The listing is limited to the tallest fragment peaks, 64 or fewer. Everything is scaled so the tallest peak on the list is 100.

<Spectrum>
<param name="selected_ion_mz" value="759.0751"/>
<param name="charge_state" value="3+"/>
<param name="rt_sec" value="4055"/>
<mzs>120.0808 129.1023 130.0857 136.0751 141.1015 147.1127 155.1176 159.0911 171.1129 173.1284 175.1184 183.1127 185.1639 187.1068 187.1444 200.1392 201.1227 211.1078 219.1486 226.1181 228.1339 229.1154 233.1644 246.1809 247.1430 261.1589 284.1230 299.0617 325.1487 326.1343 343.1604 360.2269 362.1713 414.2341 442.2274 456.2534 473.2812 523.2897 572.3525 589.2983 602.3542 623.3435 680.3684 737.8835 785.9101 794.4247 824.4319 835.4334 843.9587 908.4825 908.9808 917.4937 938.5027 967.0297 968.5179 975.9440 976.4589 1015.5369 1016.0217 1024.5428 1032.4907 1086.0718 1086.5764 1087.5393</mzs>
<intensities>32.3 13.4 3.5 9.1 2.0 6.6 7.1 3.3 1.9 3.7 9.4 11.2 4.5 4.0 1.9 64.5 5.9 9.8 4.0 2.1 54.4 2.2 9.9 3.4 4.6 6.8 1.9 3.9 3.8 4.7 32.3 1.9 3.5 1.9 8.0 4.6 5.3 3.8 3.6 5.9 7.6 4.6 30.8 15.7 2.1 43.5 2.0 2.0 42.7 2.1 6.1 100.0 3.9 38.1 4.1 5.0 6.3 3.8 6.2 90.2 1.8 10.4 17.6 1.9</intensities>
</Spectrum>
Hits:
#1 NLDVFVLDNSLRESTVGQLR, probability 99%
Modified residues: none; Elemental formula: C98H163N29O33; Monoisotopic mass: 2274.1968 Da; Error: +2.9 ppm; Precursor neutral mass: 2274.203 Da
Labelled peaks: 175.1184 y1, 473.2812 y4, 572.3525 y5, 523.2897 y9++, 623.3435 y11++, 680.3684 y12++, 737.8835 y13++, 794.4247 y14++, 843.9587 y15++, 917.4937 y16++, 967.0297 y17++, 1024.5428 y18++, 228.1339 b2, 343.1604 b3, 442.2274 b4, 589.2983 b5, 456.2534 y4-NH3, 785.9101 y14-NH3++, 908.4825 y16-H2O++, 908.9808 y16-NH3++, 1015.5369 y18-H2O++, 1016.0217 y18-NH3++, 211.1078 b2-NH3, 325.1487 b3-H2O, 326.1343 b3-NH3, 200.1392 a2, 414.2341 a4, 173.1284 SL-CO internal, 183.1127 SL-H2O internal, 201.1227 SL internal, 219.1486 VF-CO internal, 247.1430 VF internal, 360.2269 FVL internal, 362.1713 DVF internal, 120.0808 imm(F)

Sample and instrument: The digesting enzyme was trypsin. Fragmentation = HCD.